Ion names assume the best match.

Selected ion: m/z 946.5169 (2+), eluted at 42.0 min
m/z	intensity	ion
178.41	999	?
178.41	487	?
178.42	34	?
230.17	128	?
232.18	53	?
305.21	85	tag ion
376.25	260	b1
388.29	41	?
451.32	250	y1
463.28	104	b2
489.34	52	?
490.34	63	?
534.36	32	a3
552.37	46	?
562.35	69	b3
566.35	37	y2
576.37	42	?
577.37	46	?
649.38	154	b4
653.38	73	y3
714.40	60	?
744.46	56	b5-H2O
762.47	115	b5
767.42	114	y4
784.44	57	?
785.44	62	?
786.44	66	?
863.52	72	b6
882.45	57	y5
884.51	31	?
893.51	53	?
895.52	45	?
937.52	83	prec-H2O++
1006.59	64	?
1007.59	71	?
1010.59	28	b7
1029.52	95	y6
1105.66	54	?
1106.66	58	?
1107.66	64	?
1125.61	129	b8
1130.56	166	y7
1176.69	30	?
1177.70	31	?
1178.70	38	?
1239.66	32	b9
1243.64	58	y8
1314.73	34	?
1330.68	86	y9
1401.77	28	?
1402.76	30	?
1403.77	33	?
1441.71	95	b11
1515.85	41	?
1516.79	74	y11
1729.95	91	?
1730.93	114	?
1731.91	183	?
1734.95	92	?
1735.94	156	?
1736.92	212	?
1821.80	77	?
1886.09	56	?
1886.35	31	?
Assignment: (tmtpro)-ASVSITFDNSDK(tmtpro), 99%
Monoisotopic mass: 1891.0184 Da
Precursor mass error: +0.4 ppm
Matched intensity: 37%
Bond coverage: 11 of 11
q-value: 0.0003
From protein: Structural maintenance of chromosomes protein 2 (SMC2, O95347)
Location: 77-88
Protein's organism: Homo sapiens

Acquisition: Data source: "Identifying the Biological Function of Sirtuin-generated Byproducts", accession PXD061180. The sample was sourced from Homo sapiens. Sample conditions: strain: HCT116; material: cell lysate; extract: soluble fraction after 48-58 °C heat gradient; multiplexed treatments: water control, O-acetyl-ADP-ribose, ADP-ribose, nicotinamide, NAD, AMP (1 mM each). Peptides were produced with trypsin as the protease. Acquisition: HCD on Orbitrap Fusion Lumos.